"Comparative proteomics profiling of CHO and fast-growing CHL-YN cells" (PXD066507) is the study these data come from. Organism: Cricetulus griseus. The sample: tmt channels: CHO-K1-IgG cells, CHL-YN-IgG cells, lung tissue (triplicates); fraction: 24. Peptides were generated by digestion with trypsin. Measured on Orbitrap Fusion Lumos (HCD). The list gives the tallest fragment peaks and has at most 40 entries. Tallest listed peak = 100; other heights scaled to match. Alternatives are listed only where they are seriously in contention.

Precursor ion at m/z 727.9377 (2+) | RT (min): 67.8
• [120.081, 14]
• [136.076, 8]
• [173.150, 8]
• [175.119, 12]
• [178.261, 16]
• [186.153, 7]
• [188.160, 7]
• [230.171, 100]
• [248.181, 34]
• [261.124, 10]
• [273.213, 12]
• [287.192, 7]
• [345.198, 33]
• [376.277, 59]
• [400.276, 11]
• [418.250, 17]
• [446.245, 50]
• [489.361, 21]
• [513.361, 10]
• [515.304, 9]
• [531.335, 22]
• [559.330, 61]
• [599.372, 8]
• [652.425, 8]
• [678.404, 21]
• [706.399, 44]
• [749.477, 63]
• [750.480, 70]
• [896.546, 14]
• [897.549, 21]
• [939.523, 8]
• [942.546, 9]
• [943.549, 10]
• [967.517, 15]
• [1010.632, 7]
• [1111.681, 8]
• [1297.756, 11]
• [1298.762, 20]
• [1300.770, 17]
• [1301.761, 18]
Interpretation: [TMT6plex]-DTLFPYIK[TMT6plex] 99%
PTMs: a TMT 6/10/11-plex tag on the N-terminus and a TMT 6/10/11-plex tag on K8
Formula: C65[13C]8H113N11[15N]2O17
Calculated mass: 1453.8586 Da
Bond coverage: 7 of 7
Source protein: Enolase-phosphatase E1 (Enoph1, A0A9J7KBK7)
Residues: 33-40
Organism: Cricetulus griseus
Observed mass: 1453.861 Da
Ions assigned:
• [120.081, 14] = imm. F
• [136.076, 8] = imm. Y
• [173.150, 8] = none
• [175.119, 12] = none
• [178.261, 16] = none
• [186.153, 7] = none
• [188.160, 7] = none
• [230.171, 100] = cleaved tag
• [248.181, 34] = none
• [261.124, 10] = int PY
• [273.213, 12] = none
• [287.192, 7] = none
• [345.198, 33] = b1
• [376.277, 59] = y1
• [400.276, 11] = none
• [418.250, 17] = a2
• [446.245, 50] = b2
• [489.361, 21] = y2
• [513.361, 10] = none
• [515.304, 9] = none
• [531.335, 22] = a3
• [559.330, 61] = b3
• [599.372, 8] = none
• [652.425, 8] = y3
• [678.404, 21] = a4
• [706.399, 44] = b4
• [749.477, 63] = y4
• [750.480, 70] = none
• [896.546, 14] = y5
• [897.549, 21] = none
• [939.523, 8] = none
• [942.546, 9] = none
• [943.549, 10] = none
• [967.517, 15] = none
• [1010.632, 7] = none
• [1111.681, 8] = none
• [1297.756, 11] = none
• [1298.762, 20] = none
• [1300.770, 17] = none
• [1301.761, 18] = none